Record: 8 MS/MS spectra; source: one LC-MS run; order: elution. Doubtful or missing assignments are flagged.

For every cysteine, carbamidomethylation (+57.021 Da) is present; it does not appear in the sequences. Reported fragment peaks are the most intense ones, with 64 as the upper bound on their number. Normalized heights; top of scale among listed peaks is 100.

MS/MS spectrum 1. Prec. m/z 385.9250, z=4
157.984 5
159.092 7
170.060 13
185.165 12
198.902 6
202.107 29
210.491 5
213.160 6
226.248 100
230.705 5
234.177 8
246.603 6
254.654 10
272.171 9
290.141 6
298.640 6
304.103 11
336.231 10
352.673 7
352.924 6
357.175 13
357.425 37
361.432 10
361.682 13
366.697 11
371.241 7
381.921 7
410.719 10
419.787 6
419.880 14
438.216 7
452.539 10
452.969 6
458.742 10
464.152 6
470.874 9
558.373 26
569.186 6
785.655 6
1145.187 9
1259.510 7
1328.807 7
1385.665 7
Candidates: {"WRDS(ph)PSSHHVPR": "very likely, 85%"}
Molecular formula: C63H94N23O21P | Mass error: -1.5 ppm | Order taken from the database: W1-S4, P5-S6, S7-H8, P11-R12
Annotated peaks:
y2 272.171
y3 371.241
y4 2+ 254.654
y6 2+ 366.697
y8 2+ 458.742
b4-H2O 2+ 304.103
p-H3PO4 4+ 361.432
imm. W 159.092
p-H3PO4 4+ iso1 361.682

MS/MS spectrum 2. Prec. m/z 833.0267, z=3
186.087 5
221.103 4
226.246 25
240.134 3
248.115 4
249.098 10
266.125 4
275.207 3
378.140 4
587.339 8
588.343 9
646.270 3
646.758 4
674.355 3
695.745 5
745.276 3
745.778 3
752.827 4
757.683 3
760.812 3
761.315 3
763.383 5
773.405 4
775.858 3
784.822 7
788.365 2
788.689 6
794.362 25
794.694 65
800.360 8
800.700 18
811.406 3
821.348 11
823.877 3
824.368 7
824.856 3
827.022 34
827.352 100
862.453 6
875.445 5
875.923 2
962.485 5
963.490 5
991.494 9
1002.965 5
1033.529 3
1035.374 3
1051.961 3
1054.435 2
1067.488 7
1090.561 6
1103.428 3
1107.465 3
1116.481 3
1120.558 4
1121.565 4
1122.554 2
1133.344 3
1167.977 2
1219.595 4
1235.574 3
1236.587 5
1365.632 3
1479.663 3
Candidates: {"QHEGES(ph)ETGDKEVEVTEEEKK": "likely, 65%", "QHEGESET(ph)GDKEVEVTEEEKK": "long shot, 25%"}
These differ only in where the modification sits.
Annotated peaks for the first candidate:
y2 275.207
y6 763.383
y7 862.453
y8 991.494
y9 1090.561
y10 1219.595
y11 2+ 674.355
y18 2+ 1051.961
y19 2+ 1116.481
b2 266.125
y18-H3PO4 2+ 1002.965
y19-H3PO4 2+ 1067.488
y19-H2O 2+ 1107.465
b2-H2O 248.115
b2-NH3 249.098
b3-NH3 378.140
b10-NH3 1133.344
b12-NH3 2+ 695.745
b13-NH3 2+ 745.276
b19-NH3 2+ 1103.428
p-H3PO4 3+ 800.360
p-H2O 3+ 827.022
p-NH3 3+ 827.352
b13-NH3 2+ iso1 745.778
p-H3PO4 3+ iso1 800.700

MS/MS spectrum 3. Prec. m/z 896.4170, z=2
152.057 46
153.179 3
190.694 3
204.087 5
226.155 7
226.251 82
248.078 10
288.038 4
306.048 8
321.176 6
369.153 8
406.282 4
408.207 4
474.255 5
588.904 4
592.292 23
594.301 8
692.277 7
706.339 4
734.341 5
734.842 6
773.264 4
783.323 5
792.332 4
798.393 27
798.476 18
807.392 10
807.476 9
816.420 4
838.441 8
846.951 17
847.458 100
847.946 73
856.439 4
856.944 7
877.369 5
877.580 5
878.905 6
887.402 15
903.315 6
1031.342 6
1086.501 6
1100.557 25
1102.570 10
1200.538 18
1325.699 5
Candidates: {"GQNS(ph)PKPSPLNPSSSSK": "very likely, 90%"}
Molecular formula: C71H119N22O30P | Mass error: -0.3 ppm | Protein: Probable boron transporter 2 (BOR2, Q9M1P7) | Order taken from the database: G1-S4, P5-K6, P7-L10, P12-S13, S15-K17
Annotated peaks:
y3 321.176
y4 408.207
y6 592.292
y7 706.339
y11 1100.557
y13 1325.699
b6 692.277
b10 1086.501
b11 1200.538
b4-H3PO4 369.153
b6-H3PO4 594.301
b11-H3PO4 1102.570
p-H2O 2+ 887.402

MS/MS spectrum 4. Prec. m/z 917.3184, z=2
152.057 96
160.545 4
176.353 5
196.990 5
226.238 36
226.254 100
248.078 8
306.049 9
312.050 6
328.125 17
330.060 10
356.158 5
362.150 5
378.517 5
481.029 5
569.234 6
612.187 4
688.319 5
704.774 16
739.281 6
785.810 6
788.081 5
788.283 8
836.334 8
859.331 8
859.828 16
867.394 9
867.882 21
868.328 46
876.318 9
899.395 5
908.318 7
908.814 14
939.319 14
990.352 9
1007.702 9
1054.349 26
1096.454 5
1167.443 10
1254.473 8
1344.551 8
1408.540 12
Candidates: {"GSNS(ph)PGSIDSSM(ox)DM(ox)HAE": "very likely, 90%"}
Molecular formula: C66H105N20O35PS2 | Mass error: -0.4 ppm | Order taken from the database: G1-N3, P5-G6, S10-M14, H15-E17
Annotated peaks:
y3 356.158
y8 939.319
y9 1054.349
y10 1167.443
y11 1254.473
y13 1408.540
y13 2+ 704.774
y14 2+ 788.283
y9-CH4SO 990.352
y13-CH4SO 1344.551
y14-H3PO4 2+ 739.281
b4-H3PO4 328.125
b7-H3PO4 569.234
p-H3PO4 2+ 868.328
p-H2O 2+ 908.318
p-NH3 2+ 908.814

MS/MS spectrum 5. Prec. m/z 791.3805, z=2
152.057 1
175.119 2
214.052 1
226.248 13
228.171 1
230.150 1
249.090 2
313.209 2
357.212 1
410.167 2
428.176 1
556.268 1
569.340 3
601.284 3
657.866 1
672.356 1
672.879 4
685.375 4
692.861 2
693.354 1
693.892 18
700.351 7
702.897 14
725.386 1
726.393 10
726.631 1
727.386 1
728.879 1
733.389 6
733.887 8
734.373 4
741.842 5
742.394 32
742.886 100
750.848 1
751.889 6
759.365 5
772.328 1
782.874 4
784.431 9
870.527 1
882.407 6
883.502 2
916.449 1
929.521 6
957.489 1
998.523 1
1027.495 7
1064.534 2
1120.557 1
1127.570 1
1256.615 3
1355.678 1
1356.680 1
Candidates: {"KVEEDVPVS(ph)SGISR": "toss-up, 45%", "KVEEDVPVSS(ph)GISR": "toss-up, 45%", "KVEEDVPVSSGIS(ph)R": "long shot, 10%"}
These differ only in where the modification sits.
Annotated peaks for the first candidate:
y1 175.119
y8 882.407
b2 228.171
b3 357.212
b5 601.284
b6 700.351
y8-H3PO4 784.431
y9-H3PO4 883.502
y10-H3PO4 998.523
y11-H3PO4 1127.570
y12-H3PO4 1256.615
y13-H3PO4 1355.678
a6 672.356
p-H3PO4 2+ 742.394
y13-H3PO4 iso1 1356.680

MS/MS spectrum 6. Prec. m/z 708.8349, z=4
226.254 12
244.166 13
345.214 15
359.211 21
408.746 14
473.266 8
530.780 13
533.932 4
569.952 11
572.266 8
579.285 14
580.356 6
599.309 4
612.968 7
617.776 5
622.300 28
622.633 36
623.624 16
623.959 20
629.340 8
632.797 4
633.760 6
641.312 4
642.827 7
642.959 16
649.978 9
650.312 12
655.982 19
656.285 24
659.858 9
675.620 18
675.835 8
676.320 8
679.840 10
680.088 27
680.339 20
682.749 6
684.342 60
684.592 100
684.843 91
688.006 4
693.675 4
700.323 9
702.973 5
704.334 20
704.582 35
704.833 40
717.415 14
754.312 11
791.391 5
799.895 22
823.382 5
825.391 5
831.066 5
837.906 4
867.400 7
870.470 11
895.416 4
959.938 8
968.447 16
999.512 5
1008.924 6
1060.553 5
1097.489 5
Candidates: {"VLRPNHVEDHSWQHETLTNQS(ph)PK": "very likely, 90%", "VLRPNHVEDHSWQHETLT(ph)NQSPK": "long shot, 5%"}
These differ only in where the modification sits.
Molecular formula: C119H183N38O41P | Mass error: -1.3 ppm | Order taken from the database: V1-N5, W12-Q13, T18-S21, P22-K23
Annotated peaks for the first candidate:
y2 244.166
y6 754.312
y7 867.400
y8 968.447
y9 1097.489
y10 2+ 617.776
y16 2+ 1008.924
b5 580.356
b6 717.415
b6 2+ 359.211
b7 2+ 408.746
b8 2+ 473.266
b9 1060.553
b9 2+ 530.780
b10 2+ 599.309
b11 2+ 642.827
b13 2+ 799.895
b14 3+ 579.285
b15 3+ 622.300
b16 3+ 655.982
b17 3+ 693.675
y8-H3PO4 870.470
y9-H3PO4 999.512
y14-H3PO4 2+ 837.906
y15-H3PO4 2+ 895.416
y16-H3PO4 2+ 959.938
p-H3PO4 4+ 684.342
p-H2O 4+ 704.334
p-NH3 4+ 704.582
b15 3+ iso1 622.633
p-H3PO4 4+ iso1 684.592
p-H3PO4 4+ iso2 684.843
p-NH3 4+ iso1 704.833

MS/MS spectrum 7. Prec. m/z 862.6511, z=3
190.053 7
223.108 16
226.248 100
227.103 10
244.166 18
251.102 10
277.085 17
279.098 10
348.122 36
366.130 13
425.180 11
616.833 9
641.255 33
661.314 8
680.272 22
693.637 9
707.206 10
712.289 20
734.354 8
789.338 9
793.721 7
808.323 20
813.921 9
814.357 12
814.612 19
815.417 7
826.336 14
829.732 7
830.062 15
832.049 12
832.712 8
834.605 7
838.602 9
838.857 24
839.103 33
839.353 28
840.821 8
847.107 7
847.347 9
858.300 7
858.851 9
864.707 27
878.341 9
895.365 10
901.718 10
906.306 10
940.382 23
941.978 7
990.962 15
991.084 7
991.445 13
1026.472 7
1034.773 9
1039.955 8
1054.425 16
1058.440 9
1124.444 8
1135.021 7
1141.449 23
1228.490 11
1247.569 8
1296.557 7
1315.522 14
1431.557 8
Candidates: {"YDS(ph)FNAQSYDSSSNNNASET(ph)PK": "very likely, 95%"}
Molecular formula: C100H146N28O49P2 | Mass error: +1.8 ppm | Order taken from the database: Y1-D2, S3-N5, A6-Q7, S8-D10, S18-E19, P21-K22
Annotated peaks:
y2 244.166
y3 425.180
y5 641.255
y6 712.289
y7 826.336
y8 940.382
y9 1054.425
y10 1141.449
y11 1228.490
y12 1315.522
y15 2+ 840.821
b2 279.098
b5 707.206
b7 906.306
b3-H3PO4 348.122
b6-H3PO4 680.272
b7-H3PO4 808.323
b8-H3PO4 895.365
a2 251.102
int(SYD) 366.130

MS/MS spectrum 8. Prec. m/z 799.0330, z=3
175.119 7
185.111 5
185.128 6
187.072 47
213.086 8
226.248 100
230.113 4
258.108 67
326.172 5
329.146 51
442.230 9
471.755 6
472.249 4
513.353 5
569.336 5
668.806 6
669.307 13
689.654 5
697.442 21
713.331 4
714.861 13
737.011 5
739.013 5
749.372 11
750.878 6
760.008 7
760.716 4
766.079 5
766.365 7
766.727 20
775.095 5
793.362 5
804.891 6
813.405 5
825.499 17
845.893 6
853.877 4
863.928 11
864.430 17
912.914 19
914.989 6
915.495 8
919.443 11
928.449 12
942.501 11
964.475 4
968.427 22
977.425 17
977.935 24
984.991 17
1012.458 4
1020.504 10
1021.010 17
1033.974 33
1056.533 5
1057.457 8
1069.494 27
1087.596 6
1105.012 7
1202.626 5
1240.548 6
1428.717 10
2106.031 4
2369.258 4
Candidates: {"DAAALETQS(ph)PEDFDQPSPLRK": "near certain, 99%"}
Molecular formula: C99H156N27O40P | Mass error: +1.3 ppm | Order taken from the database: D1-A2, T7-S9, P10-E11, F13-D14, P16-S17, P18-K21
Annotated peaks:
y4 513.353
y6 697.442
y7 825.499
y9 1087.596
y10 1202.626
y12 1428.717
y12 2+ 714.861
y15 2+ 912.914
y16 2+ 977.425
y17 2+ 1033.974
y18 2+ 1069.494
y18 3+ 713.331
y19 2+ 1105.012
y19 3+ 737.011
b2 187.072
b3 258.108
b4 329.146
b5 442.230
y13-H3PO4 2+ 749.372
y14-H3PO4 2+ 813.405
y14-NH3 2+ 853.877
y15-H3PO4 2+ 863.928
y16-H3PO4 2+ 928.449
y16-H2O 2+ 968.427
y17-H3PO4 2+ 984.991
y18-H3PO4 2+ 1020.504
a3 230.113
p-H3PO4 3+ 766.365
p-NH3 3+ 793.362
int(AL) 185.128
y15-H3PO4 2+ iso1 864.430
y18-H3PO4 2+ iso1 1021.010

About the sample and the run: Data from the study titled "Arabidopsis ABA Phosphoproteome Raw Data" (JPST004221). The sample derives from Arabidopsis thaliana. Experimental condition: strain: Col-0; genotype: wild type; material: root; treatment: abscisic acid (ABA); dose: 50 µM; time: 0 min; extract: phosphopeptide enrichment (HAMMOC). Cleaved with trypsin. Setup: Q Exactive, HCD.